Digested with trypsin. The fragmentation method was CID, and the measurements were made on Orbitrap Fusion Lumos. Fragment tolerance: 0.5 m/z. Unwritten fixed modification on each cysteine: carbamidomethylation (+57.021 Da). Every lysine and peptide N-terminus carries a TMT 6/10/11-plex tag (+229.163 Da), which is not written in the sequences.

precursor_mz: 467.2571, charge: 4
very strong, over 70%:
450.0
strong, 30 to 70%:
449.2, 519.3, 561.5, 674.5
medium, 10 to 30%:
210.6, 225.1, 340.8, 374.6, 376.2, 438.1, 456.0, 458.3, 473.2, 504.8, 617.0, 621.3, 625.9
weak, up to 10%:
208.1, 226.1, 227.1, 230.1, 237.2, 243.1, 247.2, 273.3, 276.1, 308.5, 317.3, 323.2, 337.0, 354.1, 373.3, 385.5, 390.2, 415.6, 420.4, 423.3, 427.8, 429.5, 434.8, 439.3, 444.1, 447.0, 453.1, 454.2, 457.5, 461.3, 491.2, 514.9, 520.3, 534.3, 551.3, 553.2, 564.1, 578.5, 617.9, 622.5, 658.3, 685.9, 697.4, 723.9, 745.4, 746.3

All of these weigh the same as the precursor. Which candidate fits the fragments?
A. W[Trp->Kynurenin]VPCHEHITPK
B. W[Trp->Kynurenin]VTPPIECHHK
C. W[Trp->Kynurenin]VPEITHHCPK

Best fit: C
b and y ions with a match: 12 for A, 7 for B and 19 for C.

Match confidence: 0.90
Annotation:
b4++	373.3
y1+	376.2
y9+++	450.0
y5++	454.2
y2+	473.2
a2+	491.2
y6++	504.8
b2+	519.3
b2+ isotope	520.3
y7++	561.5
y8++	625.9
y9++	674.5
y10++	723.9
b4+	745.4
b4+ isotope	746.3